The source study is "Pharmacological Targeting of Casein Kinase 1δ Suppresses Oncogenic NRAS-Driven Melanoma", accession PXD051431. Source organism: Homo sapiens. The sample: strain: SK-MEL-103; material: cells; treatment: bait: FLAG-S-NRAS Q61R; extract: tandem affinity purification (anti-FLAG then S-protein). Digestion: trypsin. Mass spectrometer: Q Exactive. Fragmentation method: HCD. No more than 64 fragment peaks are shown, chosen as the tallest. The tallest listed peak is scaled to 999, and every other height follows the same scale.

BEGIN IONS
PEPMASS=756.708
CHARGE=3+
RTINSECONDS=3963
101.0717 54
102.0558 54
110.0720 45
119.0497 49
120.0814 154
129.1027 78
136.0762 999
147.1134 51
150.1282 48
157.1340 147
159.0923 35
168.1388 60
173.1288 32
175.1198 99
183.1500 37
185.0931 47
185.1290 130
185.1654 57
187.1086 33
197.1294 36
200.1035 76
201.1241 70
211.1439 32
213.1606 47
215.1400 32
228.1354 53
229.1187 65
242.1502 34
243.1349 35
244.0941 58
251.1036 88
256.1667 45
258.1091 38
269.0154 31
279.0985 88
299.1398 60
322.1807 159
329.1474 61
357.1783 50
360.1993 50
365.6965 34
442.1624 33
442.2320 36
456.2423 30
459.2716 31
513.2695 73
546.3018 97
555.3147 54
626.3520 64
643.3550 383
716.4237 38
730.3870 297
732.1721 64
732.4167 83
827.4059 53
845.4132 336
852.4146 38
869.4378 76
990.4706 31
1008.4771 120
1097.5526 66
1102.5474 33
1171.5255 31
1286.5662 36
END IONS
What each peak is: 101.07 = imm. Q; 102.06 = imm. E; 136.08 = imm. Y; 157.13 = a2; 175.12 = y1; 185.09 = SP internal; 185.13 = b2; 187.11 = SV internal; 200.10 = AQ internal; 201.12 = LD-CO internal; 215.14 = EL-CO internal; 228.14 = LN internal; 229.12 = LD internal; 243.13 = EL internal; 244.09 = NE internal; 251.10 = DY-CO internal; 256.17 = b3; 258.11 = QE internal; 279.10 = DY internal; 322.18 = y6^2; 329.15 = AQE internal; 357.18 = ELN internal; 360.20 = y3; 365.70 = y7^2; 442.16 = DYY internal; 442.23 = IAQE internal; 459.27 = y4; 513.27 = b5; 546.30 = y5; 626.35 = b6; 643.36 = y6; 730.39 = y7; 827.41 = y8-H2O; 845.41 = y8; 852.41 = b8-NH3; 869.44 = b8; 990.47 = y9-H2O; 1008.48 = y9; 1097.55 = b10; 1286.57 = y11
Best candidate: AIAQELNELDYYDSPSVNAR, 90%
Modified residues: none; Molecular formula: C98H150N26O36; Calculated monoisotopic mass: 2267.0706 Da; Share of listed intensity explained: 78%; Backbone bonds with an ion: 15 of 19; Protein match: Alpha-actinin-1 (ACTN1, P12814); Order not shown by the fragments: A1-I2, Q4-E5, N7-E8, N18-A19